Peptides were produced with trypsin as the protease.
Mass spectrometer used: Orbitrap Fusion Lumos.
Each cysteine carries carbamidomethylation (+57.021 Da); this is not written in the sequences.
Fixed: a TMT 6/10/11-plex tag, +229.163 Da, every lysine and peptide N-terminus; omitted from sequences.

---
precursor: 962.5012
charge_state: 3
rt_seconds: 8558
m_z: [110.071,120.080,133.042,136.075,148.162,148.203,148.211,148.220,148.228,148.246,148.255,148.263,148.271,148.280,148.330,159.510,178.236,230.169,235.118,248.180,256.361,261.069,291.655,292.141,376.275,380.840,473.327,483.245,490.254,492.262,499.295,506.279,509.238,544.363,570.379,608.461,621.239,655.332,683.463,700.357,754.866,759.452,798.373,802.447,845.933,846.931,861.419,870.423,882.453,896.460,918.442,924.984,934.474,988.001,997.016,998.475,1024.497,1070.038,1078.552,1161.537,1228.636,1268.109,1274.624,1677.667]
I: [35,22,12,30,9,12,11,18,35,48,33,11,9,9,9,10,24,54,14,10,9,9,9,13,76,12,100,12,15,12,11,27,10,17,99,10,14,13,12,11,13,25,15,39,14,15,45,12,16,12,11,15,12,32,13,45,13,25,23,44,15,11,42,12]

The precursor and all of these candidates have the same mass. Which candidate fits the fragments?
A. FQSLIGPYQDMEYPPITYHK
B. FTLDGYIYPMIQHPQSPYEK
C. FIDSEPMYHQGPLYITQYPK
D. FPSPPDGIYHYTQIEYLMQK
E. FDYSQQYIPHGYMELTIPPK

Best fit: E
b and y ions matched: 1 for A, 1 for B, 2 for C, 2 for D and 11 for E.

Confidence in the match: 99%
Fragment matches: 376.275 [y1 +K]; 473.327 [y2 +P]; 570.379 [y3 +P]; 683.463 [y4 +I]; 492.262 [b2 +FD]; 655.332 [b3 +Y]; 870.423 [b5 +SQ]; 998.475 [b6 +Q]; 1161.537 [b7 +Y]; 1274.624 [b8 +I]; 754.866 [b10^2 +PH]; 292.141 [internal PHG]; 110.071 [H immonium]; 120.080 [F immonium]; 136.075 [Y immonium]; 230.169 [whole tag]